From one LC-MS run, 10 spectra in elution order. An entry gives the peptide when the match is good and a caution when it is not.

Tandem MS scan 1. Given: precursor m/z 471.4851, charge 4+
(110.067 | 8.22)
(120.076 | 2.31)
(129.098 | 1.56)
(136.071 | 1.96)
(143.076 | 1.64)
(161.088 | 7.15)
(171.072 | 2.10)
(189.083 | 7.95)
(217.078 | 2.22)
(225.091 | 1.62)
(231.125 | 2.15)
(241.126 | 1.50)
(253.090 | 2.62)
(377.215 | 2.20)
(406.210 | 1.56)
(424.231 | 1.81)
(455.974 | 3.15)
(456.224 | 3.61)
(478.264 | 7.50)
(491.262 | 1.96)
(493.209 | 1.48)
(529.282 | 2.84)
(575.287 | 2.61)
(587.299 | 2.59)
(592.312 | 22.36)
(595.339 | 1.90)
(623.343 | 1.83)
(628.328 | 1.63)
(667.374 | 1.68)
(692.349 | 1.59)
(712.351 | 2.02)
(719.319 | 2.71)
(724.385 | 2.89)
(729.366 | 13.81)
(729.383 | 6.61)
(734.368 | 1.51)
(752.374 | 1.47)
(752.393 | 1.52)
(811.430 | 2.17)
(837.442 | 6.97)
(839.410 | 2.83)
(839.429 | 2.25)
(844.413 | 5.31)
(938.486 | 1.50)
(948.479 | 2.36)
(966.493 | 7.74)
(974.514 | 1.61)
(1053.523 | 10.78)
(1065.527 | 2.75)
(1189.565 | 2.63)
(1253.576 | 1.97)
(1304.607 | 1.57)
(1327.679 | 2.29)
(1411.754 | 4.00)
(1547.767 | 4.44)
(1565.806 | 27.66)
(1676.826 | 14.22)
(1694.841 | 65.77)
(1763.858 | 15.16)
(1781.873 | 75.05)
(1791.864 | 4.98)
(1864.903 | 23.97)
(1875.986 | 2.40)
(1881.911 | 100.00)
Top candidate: TSEGVRYFVDHNTRTT
Reliability: very strong
Other possibilities: none close
Chemical formula: C80H123N25O28 | Calculated monoisotopic mass: 1881.8969 Da | Share of listed intensity explained: 54% | Taxon: Homo sapiens
Annotated peaks: 377.215 [y3+], 478.264 [y4+], 592.312 [y5+], 729.366 [y6+], 844.413 [y7+], 1253.576 [y10+], 1565.806 [y13+], 1694.841 [y14+], 1781.873 [y15+], 189.083 [b2+], 1763.858 [b15+], 231.125 [y4-NH3++], 575.287 [y5-NH3+], 712.351 [y6-NH3+], 1547.767 [y13-H2O+], 1676.826 [y14-H2O+], 839.410 [y14-NH3++], 171.072 [b2-H2O+], 456.224 [b5-H2O+], 161.088 [a2+], 253.090 [int(DH)]

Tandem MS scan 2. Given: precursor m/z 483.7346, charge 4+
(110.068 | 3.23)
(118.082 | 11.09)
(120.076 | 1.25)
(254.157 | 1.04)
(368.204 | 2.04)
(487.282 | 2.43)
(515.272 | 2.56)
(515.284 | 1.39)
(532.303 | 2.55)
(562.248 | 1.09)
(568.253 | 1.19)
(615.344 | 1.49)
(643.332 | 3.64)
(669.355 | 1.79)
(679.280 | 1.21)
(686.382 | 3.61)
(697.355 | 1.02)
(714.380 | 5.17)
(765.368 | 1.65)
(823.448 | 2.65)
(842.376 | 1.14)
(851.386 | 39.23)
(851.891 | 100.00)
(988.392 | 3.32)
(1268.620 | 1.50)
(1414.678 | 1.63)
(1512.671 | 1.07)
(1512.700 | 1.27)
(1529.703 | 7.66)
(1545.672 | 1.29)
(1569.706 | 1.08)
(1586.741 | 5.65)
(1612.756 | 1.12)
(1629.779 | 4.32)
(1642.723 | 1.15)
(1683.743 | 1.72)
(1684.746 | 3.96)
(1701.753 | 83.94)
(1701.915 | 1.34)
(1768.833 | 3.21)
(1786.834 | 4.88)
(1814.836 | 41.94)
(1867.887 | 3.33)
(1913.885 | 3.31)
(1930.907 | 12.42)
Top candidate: RPGGFQAHYRDEDGDLV
Reliability: very strong
Other possibilities: none close
Chemical formula: C83H122N26O28 | Calculated monoisotopic mass: 1930.8922 Da | Share of listed intensity explained: 60% | Taxon: Homo sapiens
Annotated peaks: 118.082 [y1+], 254.157 [b2+], 368.204 [b4+], 515.272 [b5+], 643.332 [b6+], 714.380 [b7+], 1414.678 [b12+], 1529.703 [b13+], 765.368 [b13++], 1586.741 [b14+], 1701.753 [b15+], 851.386 [b15++], 1814.836 [b16+], 697.355 [b7-NH3+], 1268.620 [b11-NH3+], 1512.671 [b13-NH3+], 1569.706 [b14-NH3+], 1683.743 [b15-H2O+], 1684.746 [b15-NH3+], 842.376 [b15-H2O++], 487.282 [a5+], 615.344 [a6+], 686.382 [a7+], 1786.834 [a16+]

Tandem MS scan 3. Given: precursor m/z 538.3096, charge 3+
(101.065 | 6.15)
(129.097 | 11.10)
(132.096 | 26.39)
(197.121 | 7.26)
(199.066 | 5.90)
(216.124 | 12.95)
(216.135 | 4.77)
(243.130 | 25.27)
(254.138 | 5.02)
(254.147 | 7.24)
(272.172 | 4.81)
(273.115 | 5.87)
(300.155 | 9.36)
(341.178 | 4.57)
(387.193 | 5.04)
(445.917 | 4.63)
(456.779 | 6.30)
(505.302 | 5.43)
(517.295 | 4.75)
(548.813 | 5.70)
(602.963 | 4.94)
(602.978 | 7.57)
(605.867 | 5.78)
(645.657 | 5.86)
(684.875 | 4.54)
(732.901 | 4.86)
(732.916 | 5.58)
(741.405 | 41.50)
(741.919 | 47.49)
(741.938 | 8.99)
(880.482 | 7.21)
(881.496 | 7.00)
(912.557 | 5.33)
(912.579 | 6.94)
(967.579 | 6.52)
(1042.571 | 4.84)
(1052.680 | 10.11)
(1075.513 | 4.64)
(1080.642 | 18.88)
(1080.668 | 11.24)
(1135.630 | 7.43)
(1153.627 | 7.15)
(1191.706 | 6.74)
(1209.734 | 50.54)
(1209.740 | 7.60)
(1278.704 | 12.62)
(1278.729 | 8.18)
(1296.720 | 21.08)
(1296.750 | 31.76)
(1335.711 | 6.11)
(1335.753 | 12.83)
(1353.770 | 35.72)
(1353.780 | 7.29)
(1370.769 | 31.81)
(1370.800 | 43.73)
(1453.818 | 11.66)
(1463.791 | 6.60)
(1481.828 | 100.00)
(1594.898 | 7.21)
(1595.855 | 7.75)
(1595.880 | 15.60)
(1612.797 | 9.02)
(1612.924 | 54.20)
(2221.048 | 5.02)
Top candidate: ISKSLIRNPAESGQL
Reliability: very strong
Other possibilities: none close
Chemical formula: C69H121N21O23 | Calculated monoisotopic mass: 1611.8944 Da | Share of listed intensity explained: 52% | Taxon: Homo sapiens
Annotated peaks: 132.096 [y1+], 912.557 [b8+], 456.779 [b8++], 505.302 [b9++], 1080.642 [b10+], 1209.734 [b11+], 1296.720 [b12+], 1353.770 [b13+], 1481.828 [b14+], 741.405 [b14++], 243.130 [y2-NH3+], 300.155 [y3-NH3+], 387.193 [y4-NH3+], 741.919 [y14-NH3++], 1191.706 [b11-H2O+], 1278.704 [b12-H2O+], 1335.753 [b13-H2O+], 1463.791 [b14-H2O+], 732.901 [b14-NH3++], 1453.818 [a14+], 216.135 [int(SK)], 273.115 [int(SGQ)]

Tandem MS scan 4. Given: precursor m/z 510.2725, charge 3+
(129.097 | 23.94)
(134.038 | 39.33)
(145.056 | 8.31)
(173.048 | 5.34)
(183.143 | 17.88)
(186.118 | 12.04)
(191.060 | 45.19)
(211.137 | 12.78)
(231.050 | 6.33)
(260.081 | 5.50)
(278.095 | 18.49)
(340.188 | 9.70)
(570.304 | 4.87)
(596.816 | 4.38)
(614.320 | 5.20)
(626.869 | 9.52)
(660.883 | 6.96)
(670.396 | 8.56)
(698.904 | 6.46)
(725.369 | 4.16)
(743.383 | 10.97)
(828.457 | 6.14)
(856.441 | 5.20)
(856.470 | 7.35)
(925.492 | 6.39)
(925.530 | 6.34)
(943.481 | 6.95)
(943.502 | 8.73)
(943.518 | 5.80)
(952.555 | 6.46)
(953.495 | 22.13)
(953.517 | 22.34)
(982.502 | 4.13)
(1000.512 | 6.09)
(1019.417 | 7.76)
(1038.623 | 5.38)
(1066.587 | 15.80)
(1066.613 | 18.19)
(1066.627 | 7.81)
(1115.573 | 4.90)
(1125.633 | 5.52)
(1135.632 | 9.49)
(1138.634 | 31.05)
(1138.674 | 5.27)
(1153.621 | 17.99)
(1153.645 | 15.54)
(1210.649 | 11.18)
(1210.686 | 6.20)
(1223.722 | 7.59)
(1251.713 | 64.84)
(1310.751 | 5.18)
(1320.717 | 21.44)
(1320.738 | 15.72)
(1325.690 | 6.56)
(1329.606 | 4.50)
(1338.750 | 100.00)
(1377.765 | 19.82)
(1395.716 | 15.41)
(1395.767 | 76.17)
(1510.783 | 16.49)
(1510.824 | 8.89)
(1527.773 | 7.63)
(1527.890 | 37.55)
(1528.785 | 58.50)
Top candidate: GKPIEASIRGELSGD
Reliability: strong
Other possibilities: none close
Chemical formula: C64H109N19O24 | Calculated monoisotopic mass: 1527.7893 Da | Share of listed intensity explained: 50% | Taxon: Homo sapiens
Annotated peaks: 191.060 [y2+], 278.095 [y3+], 186.118 [b2+], 952.555 [b9+], 1138.634 [b11+], 1251.713 [b12+], 1338.750 [b13+], 1395.767 [b14+], 260.081 [y3-H2O+], 1115.573 [y11-H2O+], 1325.690 [y13-H2O+], 1320.717 [b13-H2O+], 660.883 [b13-H2O++], 1377.765 [b14-H2O+], 1223.722 [a12+], 1310.751 [a13+], 1528.785 [precursor+], 340.188 [int(PIE)]

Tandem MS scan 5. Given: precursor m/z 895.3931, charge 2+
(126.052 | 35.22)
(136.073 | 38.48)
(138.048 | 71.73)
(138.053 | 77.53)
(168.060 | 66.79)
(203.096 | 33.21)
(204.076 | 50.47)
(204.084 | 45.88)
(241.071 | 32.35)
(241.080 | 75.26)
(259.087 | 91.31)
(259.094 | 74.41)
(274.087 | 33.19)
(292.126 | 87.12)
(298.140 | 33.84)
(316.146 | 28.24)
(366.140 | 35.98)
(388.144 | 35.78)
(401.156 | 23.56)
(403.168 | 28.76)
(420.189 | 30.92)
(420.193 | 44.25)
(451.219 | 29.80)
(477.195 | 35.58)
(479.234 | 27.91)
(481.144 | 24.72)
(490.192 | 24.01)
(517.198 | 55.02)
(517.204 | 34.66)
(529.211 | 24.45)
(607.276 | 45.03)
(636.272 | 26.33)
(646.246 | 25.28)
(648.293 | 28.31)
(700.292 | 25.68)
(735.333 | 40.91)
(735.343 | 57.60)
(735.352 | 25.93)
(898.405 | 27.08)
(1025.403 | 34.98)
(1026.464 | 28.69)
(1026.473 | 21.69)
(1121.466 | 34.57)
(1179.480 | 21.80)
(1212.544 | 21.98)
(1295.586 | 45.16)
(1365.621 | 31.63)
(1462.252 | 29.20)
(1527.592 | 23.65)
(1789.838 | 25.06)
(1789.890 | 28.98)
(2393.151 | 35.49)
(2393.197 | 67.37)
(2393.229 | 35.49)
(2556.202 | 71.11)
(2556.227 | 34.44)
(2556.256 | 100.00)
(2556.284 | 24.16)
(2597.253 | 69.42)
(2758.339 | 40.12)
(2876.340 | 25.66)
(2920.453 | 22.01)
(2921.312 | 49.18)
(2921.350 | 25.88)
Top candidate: VSEYQQYQDATAEEE
Reliability: very strong
Other possibilities: none close
Chemical formula: C75H108N18O33 | Calculated monoisotopic mass: 1788.7326 Da | Share of listed intensity explained: 20%
Annotated peaks: 477.195 [y4+], 316.146 [b3+], 479.234 [b4+], 607.276 [b5+], 735.333 [b6+], 898.405 [b7+], 1026.464 [b8+], 1212.544 [b10+], 259.094 [y2-H2O+], 388.144 [y3-H2O+], 298.140 [b3-H2O+], 1295.586 [b11-H2O+], 451.219 [a4+], 136.073 [immonium Y]

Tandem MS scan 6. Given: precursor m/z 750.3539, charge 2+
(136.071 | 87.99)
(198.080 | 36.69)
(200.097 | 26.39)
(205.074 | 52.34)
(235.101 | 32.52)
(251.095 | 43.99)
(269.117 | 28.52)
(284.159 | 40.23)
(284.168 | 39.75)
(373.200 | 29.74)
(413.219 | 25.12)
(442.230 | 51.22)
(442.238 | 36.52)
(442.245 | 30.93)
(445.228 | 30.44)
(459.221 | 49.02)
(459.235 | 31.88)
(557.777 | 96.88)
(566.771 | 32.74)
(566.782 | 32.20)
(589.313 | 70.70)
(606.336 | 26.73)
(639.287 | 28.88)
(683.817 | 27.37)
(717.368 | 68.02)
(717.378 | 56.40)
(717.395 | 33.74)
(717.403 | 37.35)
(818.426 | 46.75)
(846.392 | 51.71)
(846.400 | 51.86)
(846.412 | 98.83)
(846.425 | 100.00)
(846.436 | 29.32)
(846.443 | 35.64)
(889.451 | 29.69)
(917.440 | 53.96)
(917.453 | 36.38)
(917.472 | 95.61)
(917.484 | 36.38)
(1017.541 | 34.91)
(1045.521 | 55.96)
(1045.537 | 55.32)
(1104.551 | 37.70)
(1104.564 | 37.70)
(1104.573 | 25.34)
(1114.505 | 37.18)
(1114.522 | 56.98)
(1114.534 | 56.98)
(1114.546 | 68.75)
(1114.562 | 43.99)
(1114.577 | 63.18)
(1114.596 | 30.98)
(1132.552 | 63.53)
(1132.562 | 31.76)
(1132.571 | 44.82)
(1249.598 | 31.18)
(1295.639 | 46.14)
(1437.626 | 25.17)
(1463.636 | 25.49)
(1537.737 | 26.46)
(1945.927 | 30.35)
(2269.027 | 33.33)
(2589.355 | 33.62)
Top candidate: RAVDFQEAQSYAD
Reliability: very strong
Other possibilities: none close
Chemical formula: C64H94N18O24 | Calculated monoisotopic mass: 1498.6688 Da | Share of listed intensity explained: 33% | Taxon: Homo sapiens
Annotated peaks: 205.074 [y2+], 442.238 [b4+], 589.313 [b5+], 717.368 [b6+], 846.412 [b7+], 917.453 [b8+], 459.221 [b8++], 1045.521 [b9+], 1132.552 [b10+], 566.771 [b10++], 1295.639 [b11+], 683.817 [b12++], 1114.522 [b10-H2O+], 557.777 [b10-H2O++], 639.287 [b11-H2O++], 818.426 [a7+], 889.451 [a8+], 1104.551 [a10+]

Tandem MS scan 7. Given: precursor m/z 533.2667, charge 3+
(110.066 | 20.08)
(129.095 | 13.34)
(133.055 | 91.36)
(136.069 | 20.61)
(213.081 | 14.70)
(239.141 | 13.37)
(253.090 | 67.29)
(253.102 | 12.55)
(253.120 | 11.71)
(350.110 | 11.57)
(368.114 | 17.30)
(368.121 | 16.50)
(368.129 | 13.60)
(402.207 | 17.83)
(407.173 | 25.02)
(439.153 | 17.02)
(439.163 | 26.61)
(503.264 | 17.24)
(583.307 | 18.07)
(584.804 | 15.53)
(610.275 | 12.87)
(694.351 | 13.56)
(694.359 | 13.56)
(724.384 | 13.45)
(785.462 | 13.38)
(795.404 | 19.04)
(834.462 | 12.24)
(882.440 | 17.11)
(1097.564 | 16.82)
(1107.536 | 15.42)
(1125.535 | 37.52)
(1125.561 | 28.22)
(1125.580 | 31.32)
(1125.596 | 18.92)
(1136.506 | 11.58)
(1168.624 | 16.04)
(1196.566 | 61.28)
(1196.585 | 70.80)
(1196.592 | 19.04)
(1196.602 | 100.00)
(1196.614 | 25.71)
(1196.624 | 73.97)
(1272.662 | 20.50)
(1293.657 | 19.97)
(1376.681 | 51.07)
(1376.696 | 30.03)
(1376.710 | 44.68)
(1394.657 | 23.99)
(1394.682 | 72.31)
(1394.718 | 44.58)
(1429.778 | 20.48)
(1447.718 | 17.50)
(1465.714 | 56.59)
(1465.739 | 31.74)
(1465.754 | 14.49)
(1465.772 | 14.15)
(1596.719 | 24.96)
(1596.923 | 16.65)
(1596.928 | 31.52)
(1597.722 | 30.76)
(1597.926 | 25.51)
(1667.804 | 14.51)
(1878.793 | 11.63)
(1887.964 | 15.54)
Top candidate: DHDAVLRFNGAPTAN
Reliability: very strong
Other possibilities: none close
Chemical formula: C68H104N22O23 | Calculated monoisotopic mass: 1596.7645 Da | Share of listed intensity explained: 29% | Taxon: Homo sapiens
Annotated peaks: 402.207 [y4+], 253.090 [b2+], 368.121 [b3+], 439.153 [b4+], 1125.535 [b10+], 1196.585 [b11+], 1293.657 [b12+], 1394.682 [b13+], 1465.714 [b14+], 350.110 [b3-H2O+], 1107.536 [b10-H2O+], 1376.681 [b13-H2O+], 1447.718 [b14-H2O+], 724.384 [b14-H2O++], 1097.564 [a10+]

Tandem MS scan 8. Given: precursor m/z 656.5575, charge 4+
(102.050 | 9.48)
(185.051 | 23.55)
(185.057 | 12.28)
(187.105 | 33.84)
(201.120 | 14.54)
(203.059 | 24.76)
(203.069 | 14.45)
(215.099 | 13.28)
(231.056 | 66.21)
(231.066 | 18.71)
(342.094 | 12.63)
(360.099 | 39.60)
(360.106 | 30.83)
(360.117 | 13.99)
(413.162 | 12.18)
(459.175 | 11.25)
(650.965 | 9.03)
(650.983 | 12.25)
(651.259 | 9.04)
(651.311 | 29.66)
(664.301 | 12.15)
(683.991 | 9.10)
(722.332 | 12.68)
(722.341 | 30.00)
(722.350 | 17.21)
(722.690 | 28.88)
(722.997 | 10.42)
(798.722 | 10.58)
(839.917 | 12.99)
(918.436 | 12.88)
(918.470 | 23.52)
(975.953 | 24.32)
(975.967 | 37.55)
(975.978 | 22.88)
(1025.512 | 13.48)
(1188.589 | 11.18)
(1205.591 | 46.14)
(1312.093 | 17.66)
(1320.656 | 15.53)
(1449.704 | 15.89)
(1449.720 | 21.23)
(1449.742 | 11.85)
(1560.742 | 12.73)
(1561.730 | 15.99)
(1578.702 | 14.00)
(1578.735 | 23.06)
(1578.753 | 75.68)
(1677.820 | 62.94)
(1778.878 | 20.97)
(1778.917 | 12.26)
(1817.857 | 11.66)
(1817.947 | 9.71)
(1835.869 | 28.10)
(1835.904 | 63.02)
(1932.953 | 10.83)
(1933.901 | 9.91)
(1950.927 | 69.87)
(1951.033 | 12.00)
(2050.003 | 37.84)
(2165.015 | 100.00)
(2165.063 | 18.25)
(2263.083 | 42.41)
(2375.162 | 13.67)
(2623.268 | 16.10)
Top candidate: DDEVDVDGTVEEDLGKSREGSRTD
Reliability: very strong
Other possibilities: none close
Chemical formula: C103H167N31O49 | Calculated monoisotopic mass: 2622.1529 Da | Share of listed intensity explained: 48% | Taxon: Homo sapiens
Annotated peaks: 664.301 [y6+], 1205.591 [y11+], 1320.656 [y12+], 1449.704 [y13+], 1578.735 [y14+], 1677.820 [y15+], 1778.878 [y16+], 1835.869 [y17+], 918.436 [y17++], 1950.927 [y18+], 975.953 [y18++], 650.965 [y18+++], 2050.003 [y19+], 1025.512 [y19++], 683.991 [y19+++], 2165.015 [y20+], 722.341 [y20+++], 231.066 [b2+], 360.106 [b3+], 459.175 [b4+], 1188.589 [y11-NH3+], 1560.742 [y14-H2O+], 1561.730 [y14-NH3+], 1817.857 [y17-H2O+], 1932.953 [y18-H2O+], 1933.901 [y18-NH3+], 2375.162 [y22-H2O+], 342.094 [b3-H2O+], 203.069 [a2+], 1312.093 [precursor++]

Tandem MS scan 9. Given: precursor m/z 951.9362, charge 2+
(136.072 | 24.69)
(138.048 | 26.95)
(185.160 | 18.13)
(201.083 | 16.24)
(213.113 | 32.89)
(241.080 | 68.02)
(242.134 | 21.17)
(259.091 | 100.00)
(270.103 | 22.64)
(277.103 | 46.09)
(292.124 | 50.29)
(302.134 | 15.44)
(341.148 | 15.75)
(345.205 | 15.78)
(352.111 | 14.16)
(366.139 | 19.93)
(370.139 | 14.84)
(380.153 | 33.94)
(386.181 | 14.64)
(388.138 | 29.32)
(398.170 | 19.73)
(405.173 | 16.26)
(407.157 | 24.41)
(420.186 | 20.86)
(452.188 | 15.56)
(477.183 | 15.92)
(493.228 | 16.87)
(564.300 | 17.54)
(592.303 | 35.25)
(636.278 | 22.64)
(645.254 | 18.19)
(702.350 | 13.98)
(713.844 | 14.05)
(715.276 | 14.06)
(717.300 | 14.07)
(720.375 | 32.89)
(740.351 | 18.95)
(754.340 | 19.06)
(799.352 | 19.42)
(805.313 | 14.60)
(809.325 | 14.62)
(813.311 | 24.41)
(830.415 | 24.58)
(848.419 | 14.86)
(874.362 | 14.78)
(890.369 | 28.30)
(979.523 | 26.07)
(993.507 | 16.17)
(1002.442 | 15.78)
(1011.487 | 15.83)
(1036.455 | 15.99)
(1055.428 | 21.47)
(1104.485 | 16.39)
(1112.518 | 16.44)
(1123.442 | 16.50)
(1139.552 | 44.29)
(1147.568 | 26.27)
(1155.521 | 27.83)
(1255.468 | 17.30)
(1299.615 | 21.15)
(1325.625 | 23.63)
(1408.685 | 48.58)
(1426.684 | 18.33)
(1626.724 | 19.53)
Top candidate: LVSEYQQYQDATAEEE
Reliability: very strong
Other possibilities: none close
Chemical formula: C81H119N19O34 | Calculated monoisotopic mass: 1901.8167 Da | Share of listed intensity explained: 44%
Annotated peaks: 277.103 [y2+], 477.183 [y4+], 1055.428 [y9+], 592.303 [b5+], 720.375 [b6+], 848.419 [b7+], 1011.487 [b8+], 1139.552 [b9+], 1325.625 [b11+], 1426.684 [b12+], 1626.724 [b14+], 259.091 [y2-H2O+], 388.138 [y3-H2O+], 874.362 [y8-H2O+], 702.350 [b6-H2O+], 830.415 [b7-H2O+], 993.507 [b8-H2O+], 1408.685 [b12-H2O+], 185.160 [a2+], 564.300 [a5+], 302.134 [int(TAE)], 380.153 [int(SEY)], 407.157 [int(YQD)], 420.186 [int(YQQ)]

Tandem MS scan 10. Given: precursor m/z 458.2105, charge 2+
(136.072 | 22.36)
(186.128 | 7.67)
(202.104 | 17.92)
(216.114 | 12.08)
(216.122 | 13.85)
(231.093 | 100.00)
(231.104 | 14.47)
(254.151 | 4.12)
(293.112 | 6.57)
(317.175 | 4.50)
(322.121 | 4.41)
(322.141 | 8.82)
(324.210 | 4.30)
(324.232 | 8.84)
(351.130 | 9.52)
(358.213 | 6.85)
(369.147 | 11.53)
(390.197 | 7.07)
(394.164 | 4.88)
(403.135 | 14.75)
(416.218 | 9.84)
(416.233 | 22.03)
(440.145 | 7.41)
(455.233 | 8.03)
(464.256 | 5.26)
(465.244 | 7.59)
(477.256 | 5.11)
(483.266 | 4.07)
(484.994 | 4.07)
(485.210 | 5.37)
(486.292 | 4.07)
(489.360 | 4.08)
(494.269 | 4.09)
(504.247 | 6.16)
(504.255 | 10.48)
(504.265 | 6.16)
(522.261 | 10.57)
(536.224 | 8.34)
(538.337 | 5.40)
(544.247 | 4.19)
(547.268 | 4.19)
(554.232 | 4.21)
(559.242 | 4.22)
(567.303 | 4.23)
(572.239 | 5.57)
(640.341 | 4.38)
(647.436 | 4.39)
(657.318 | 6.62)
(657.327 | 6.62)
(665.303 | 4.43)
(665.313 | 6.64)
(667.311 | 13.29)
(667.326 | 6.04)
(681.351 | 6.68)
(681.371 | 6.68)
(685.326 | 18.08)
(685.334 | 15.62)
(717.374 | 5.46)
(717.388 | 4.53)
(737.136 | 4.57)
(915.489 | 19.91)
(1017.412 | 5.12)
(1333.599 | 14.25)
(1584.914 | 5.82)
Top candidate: YSITGYPD
Reliability: moderate
Other possibilities: none close
Annotated peaks: 231.093 [y2+], 394.164 [y3+], 665.313 [y6+], 465.244 [b4+], 522.261 [b5+], 685.326 [b6+], 504.247 [b5-H2O+], 667.311 [b6-H2O+], 136.072 [a1+], 494.269 [a5+], 657.327 [a6+], 322.141 [int(TGY)]

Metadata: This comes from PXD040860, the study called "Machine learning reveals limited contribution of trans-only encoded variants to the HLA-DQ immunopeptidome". Source species: Homo sapiens. Sample conditions: run type: fraction series; strain: IHW09061; material: HLA-homozygous B lymphoblastoid cells; medium: RPMI with 15% fetal bovine serum and sodium pyruvate; extract: HLA-DQ-bound peptides (SPVL3 antibody affinity eluate); fraction: RP-HPLC fraction 19. The spectra come from peptides that were not subjected to protease digestion. What were the spectra measured on? TripleTOF 5600.